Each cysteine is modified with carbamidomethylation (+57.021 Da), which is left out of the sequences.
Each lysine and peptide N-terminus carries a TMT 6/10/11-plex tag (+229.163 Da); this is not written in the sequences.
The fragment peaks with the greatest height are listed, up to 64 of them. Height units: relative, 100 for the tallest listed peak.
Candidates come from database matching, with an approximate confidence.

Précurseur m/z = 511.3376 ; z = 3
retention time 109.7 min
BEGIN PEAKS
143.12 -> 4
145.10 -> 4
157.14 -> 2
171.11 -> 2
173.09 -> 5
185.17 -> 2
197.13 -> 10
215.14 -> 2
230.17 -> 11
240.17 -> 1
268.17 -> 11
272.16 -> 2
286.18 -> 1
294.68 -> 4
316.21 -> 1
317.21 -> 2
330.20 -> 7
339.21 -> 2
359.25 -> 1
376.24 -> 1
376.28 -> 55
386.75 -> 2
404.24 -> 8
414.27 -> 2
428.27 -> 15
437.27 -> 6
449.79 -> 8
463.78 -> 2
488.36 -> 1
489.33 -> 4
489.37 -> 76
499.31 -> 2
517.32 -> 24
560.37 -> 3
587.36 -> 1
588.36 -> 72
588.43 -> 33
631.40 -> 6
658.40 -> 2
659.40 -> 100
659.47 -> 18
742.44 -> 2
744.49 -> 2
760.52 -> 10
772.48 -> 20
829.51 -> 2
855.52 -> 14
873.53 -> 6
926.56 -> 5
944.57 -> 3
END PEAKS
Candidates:
  SSIAALTAVLK (prob. 99%)
Monoisotopic mass: 1530.9751 Da
Mass error: +10.4 ppm
Matched intensity: 89%
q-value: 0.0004
Taxon: Desulfitobacterium hafniense
Neutral mass: 1530.991 Da
Ion assignments:
143.12  internal AV-CO
145.10  internal TA-CO
171.11  internal AV
173.09  internal TA
197.13  internal LT-H2O
215.14  internal LT
230.17  intact tag
268.17  internal ALT-H2O
272.16  internal SIA
286.18  internal ALT
317.21  b1
359.25  y1-NH3
376.24  a2
376.28  y1
404.24  b2
489.33  a3
489.37  y2
499.31  b3-H2O
517.32  b3
560.37  a4
588.36  b4
588.43  y3
631.40  a5
659.40  b5
659.47  y4
744.49  a6
760.52  y5
772.48  b6
855.52  b7-H2O
873.53  b7
926.56  b8-H2O
944.57  b8

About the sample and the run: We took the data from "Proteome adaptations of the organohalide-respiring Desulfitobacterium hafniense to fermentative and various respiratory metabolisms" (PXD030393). Sample from Desulfitobacterium hafniense DCB-2. Conditions of this sample: strain: DCB-2; material: cells; extract: OFF-Gel peptide fraction; fraction: 12. The peptides come from proteins digested with trypsin. Recorded with HCD fragmentation (instrument: Orbitrap Fusion Lumos).